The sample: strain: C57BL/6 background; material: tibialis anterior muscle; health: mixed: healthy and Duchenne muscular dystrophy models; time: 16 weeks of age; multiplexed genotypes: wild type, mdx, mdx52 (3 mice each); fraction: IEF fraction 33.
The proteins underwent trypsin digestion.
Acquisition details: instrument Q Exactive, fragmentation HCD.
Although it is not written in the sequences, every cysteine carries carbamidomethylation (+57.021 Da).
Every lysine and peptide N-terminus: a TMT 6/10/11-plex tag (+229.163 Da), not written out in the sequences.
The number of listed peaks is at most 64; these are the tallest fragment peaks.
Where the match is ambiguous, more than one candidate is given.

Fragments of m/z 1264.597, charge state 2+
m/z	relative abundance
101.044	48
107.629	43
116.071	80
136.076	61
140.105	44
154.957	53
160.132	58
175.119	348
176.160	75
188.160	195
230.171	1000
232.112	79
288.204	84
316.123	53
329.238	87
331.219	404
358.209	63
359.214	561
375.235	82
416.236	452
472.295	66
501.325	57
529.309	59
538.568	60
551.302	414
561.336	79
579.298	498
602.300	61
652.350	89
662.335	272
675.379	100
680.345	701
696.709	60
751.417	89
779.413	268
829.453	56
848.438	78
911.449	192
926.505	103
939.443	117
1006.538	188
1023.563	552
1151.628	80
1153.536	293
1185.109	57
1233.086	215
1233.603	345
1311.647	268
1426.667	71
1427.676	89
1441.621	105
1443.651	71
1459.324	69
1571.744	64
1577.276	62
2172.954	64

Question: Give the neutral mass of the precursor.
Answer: 2527.179 Da. Working: subtract the proton mass 1.00728 from the m/z, then multiply by 2.

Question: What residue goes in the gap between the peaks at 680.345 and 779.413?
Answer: It works out to 99.068, which fits valine (V) (residue mass 99.068).

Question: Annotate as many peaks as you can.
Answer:
136.076  imm Y
175.119  y1
230.171  tag ion
288.204  y2
331.219  a1
358.209  y3-NH3
359.214  b1
375.235  y3
416.236  b2
551.302  a3
561.336  y5
579.298  b3
652.350  a4
662.335  b4-H2O
675.379  y6
680.345  b4
751.417  a5
779.413  b5
829.453  y8-CH4SO
911.449  a6
926.505  y9-CH4SO
939.443  b6
1023.563  y10-CH4SO
1153.536  b8
1311.647  y12-CH4SO
1426.667  y13-CH4SO
1427.676  y13-CH4SO isotope
1441.621  b10
1571.744  y14-H2O

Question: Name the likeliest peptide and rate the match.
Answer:
#1 EGYTVCVDCQPPAM[Oxidation]NSVSLR [almost certain]